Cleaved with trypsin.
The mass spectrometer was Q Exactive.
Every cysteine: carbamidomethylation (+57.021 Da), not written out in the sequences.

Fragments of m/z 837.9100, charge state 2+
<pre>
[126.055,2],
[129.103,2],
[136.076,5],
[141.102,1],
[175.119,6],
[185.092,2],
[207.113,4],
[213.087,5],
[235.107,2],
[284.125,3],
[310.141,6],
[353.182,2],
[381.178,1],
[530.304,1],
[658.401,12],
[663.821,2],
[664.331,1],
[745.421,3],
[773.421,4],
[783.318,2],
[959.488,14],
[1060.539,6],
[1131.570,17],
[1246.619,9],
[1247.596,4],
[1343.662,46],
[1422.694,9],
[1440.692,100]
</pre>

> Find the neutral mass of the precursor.
It is 1673.805 Da, since (m/z − 1.00728) × 2 gives that value.

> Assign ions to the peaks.
175.119: y1 +R | 530.304: y4 +NQL | 658.401: y5 +K | 773.421: y6 +D | 959.488: y8 +GE | 1060.539: y9 +T | 1131.570: y10 +A | 1246.619: y11 +D | 1343.662: y12 +P | 1440.692: y13 +P | 235.107: b2 +YA | 663.821: y12-NH3++ | 1422.694: y13-H2O | 207.113: a2 | 185.092: PD-CO internal | 213.087: PD internal | 284.125: PDA internal | 310.141: PPD internal | 381.178: APPD internal | 136.076: Imm-Y

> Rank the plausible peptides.
YAPPDATGEDKNQLR (0.99)

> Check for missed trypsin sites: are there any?
Yes: after K11 (1 in all).

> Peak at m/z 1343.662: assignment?
The peak at m/z 1343.662 comes from y12, that is, the last 12 residues (PDATGEDKNQLR), charge 1+.

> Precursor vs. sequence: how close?
That is an error of +2.7 ppm, since the calculated m/z is 837.9077.